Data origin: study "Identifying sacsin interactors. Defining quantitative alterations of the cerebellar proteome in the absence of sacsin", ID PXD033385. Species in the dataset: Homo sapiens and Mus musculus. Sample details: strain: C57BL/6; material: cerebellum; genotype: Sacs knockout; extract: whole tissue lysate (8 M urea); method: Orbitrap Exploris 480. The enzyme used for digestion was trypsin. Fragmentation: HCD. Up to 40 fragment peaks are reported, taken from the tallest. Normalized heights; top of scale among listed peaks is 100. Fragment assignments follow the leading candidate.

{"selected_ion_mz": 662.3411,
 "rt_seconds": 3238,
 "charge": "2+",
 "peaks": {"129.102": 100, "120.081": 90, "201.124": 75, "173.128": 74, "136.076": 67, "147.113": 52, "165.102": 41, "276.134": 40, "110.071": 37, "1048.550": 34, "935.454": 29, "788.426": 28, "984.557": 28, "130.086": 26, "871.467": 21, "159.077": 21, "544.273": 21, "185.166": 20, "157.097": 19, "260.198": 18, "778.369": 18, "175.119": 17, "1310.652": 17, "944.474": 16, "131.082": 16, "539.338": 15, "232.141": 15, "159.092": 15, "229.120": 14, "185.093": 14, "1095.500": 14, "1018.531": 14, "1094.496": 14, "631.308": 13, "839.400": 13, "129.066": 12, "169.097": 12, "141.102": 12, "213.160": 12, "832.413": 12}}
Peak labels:
175.119 → y1+
232.141 → y2+
788.426 → y7+
935.454 → y8+
1048.550 → y9+
276.134 → b2+
871.467 → y8-CH4SO+
120.081 → imm F
ID: FQIM[+15.9949]SDQIIGR, 99%
Mods: oxidation on M4
Calculated monoisotopic mass: 1322.6653 Da
Intensity explained: 24%
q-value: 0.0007
Precursor neutral mass: 1322.668 Da
Order not fixed by the main ion series: F1-Q2, S5-I9